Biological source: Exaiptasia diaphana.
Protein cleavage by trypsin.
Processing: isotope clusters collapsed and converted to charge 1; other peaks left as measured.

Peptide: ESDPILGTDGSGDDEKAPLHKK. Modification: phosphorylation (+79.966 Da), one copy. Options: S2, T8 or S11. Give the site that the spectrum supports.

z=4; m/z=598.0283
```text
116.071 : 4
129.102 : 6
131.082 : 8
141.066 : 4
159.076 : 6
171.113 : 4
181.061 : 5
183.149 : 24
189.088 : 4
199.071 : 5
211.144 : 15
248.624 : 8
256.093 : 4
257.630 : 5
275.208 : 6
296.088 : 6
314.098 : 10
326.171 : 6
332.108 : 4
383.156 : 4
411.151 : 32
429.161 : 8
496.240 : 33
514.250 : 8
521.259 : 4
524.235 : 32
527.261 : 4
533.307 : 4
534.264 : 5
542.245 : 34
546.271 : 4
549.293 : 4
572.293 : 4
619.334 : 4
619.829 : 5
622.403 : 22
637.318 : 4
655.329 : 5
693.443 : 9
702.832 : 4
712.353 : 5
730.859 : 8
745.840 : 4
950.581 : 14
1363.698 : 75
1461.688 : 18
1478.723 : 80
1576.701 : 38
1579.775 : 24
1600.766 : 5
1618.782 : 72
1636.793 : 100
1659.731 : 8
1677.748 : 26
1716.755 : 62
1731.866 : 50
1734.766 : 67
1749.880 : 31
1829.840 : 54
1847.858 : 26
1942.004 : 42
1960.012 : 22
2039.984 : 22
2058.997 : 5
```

site: S11 | peptide: ESDPILGTDGS[+79.9663]GDDEKAPLHKK. Supporting ion data: y12^2 at 702.832, y13 at 1461.688 and y14 at 1576.701. Fit: S11, not T8. The fragment evidence, b5 at 542.245, y14 at 1576.701 and y16 at 1734.766, agrees with S11 but not with S2.

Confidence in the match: 0.98
Fragment assignments: 275.208 -> y2 | 622.403 -> y5 | 693.443 -> y6 | 950.581 -> y8 | 533.307 -> y9^2 | 619.334 -> y11^2 | 702.832 -> y12^2 | 1461.688 -> y13 | 1576.701 -> y14 | 1677.748 -> y15 | 1734.766 -> y16 | 1847.858 -> y17 | 332.108 -> b3 | 429.161 -> b4 | 542.245 -> b5 | 655.329 -> b6 | 712.353 -> b7 | 129.102 -> y1-18 | 1363.698 -> y13-98 | 1478.723 -> y14-98 | 1579.775 -> y15-98 | 1659.731 -> y15-18 | 1636.793 -> y16-98 | 1716.755 -> y16-18 | 1749.880 -> y17-98 | 1829.840 -> y17-18 | 1960.012 -> y19-98 | 2039.984 -> y19-18 | 199.071 -> b2-18 | 314.098 -> b3-18 | 411.151 -> b4-18 | 524.235 -> b5-18 | 637.318 -> b6-18 | 189.088 -> a2 | 514.250 -> a5 | 131.082 -> internal GT-28 | 141.066 -> internal GT-18 | 159.076 -> internal GT | 171.113 -> internal LG | 183.149 -> internal PI-28 | 211.144 -> internal PI | 326.171 -> internal DPI